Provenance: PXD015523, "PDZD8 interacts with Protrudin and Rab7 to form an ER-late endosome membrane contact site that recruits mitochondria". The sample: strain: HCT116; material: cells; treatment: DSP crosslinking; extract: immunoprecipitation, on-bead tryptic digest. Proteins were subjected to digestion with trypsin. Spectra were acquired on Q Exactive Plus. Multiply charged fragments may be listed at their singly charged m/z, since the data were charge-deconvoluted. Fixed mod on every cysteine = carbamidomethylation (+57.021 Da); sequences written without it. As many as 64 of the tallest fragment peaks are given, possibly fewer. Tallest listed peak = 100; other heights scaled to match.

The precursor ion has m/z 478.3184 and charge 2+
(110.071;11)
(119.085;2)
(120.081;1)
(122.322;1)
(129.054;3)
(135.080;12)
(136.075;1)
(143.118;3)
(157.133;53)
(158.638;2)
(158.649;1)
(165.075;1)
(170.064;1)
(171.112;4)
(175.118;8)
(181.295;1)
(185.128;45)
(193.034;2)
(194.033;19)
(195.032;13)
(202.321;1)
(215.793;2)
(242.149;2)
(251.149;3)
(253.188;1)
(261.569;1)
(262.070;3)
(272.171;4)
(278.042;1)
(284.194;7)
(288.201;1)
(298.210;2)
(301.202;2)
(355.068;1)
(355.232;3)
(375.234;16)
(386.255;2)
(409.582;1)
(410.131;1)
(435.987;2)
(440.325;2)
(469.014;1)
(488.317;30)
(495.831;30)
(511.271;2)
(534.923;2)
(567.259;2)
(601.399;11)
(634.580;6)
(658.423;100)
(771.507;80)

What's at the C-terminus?
It is arginine (R).

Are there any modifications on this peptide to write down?
No modification to report.

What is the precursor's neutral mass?
Neutral mass: 954.622 Da; formula: (m/z − 1.00728) × 2.

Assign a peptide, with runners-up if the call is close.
{"ALLGLLSLR": 0.99}

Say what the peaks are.
175.118 y1 | 288.201 y2 | 375.234 y3 | 488.317 y4 | 601.399 y5 | 301.202 y5^2 | 658.423 y6 | 771.507 y7 | 386.255 y7^2 | 185.128 b2 | 298.210 b3 | 355.232 b4 | 157.133 a2 | 143.118 int LG-28 | 171.112 int LG | 284.194 int LLG

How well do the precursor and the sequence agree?
Referenced to the computed m/z of 478.3186, the error is -0.4 ppm.